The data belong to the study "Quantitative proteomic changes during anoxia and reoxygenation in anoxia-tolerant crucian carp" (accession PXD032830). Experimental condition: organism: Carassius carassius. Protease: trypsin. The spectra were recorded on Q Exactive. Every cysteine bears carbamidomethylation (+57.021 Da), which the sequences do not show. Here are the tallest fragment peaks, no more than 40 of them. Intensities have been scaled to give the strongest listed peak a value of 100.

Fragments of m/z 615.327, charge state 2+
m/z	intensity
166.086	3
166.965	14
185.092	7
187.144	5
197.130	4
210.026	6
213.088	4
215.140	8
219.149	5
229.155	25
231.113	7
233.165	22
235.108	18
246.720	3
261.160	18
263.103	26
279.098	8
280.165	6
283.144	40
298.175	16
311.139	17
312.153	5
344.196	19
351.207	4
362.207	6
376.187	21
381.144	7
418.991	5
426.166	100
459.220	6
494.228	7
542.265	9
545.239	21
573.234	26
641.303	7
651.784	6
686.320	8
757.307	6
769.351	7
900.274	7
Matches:
  FYDFITTILP | 99%
Modified residues: none | Monoisotopic mass: 1228.6380 Da
Fragment matches:
* 229.155 = y2
* 311.139 = b2
* 426.166 = b3
* 573.234 = b4
* 686.320 = b5
* 769.351 = b6-H2O
* 283.144 = a2
* 545.239 = a4
* 187.144 = internal IT-CO
* 197.130 = internal IT-H2O
* 215.140 = internal IT
* 233.165 = internal FI-CO
* 235.108 = internal DF-CO
* 261.160 = internal FI
* 263.103 = internal DF
* 279.098 = internal YD
* 344.196 = internal FIT-H2O
* 362.207 = internal FIT
* 376.187 = internal DFI